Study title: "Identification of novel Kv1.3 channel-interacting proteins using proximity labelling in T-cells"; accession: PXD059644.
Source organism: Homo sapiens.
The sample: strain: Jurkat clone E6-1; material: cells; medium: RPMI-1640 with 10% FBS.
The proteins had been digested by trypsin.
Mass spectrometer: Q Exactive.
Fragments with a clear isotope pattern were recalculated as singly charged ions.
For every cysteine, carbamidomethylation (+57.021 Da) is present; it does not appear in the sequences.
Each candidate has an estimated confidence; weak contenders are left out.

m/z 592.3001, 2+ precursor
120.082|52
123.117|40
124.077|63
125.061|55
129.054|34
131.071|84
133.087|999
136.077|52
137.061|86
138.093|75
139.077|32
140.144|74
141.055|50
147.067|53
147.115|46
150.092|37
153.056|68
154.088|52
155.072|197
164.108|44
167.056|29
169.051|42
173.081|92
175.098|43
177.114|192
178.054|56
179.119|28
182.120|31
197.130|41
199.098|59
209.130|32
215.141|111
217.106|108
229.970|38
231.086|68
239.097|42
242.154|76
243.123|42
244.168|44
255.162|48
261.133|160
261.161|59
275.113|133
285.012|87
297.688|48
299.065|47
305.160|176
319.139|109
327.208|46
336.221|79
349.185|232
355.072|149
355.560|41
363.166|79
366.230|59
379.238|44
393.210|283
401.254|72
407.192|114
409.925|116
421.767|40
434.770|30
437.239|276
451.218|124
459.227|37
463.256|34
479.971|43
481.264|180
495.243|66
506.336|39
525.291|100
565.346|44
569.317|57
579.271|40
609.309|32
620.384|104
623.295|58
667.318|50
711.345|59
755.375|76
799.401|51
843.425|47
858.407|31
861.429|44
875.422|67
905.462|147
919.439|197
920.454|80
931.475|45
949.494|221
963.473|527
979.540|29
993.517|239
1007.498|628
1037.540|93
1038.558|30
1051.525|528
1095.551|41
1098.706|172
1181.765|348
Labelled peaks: y2 at 319.139, b8 at 1051.525, F immonium at 120.082
Call: KM(ox)LNKSFWN (strong)
PTMs: oxidation on M2; Formula: C54H82N14O14S; Calculated mass: 1182.5856 Da; Mass error: +0.1 ppm; Bond coverage: 2 of 8; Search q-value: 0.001; Protein match: Isoform 2 of Mitochondrial adenyl nucleotide antiporter SLC25A23 (SLC25A23, Q9BV35-2); Residues: 430-438; Species: Homo sapiens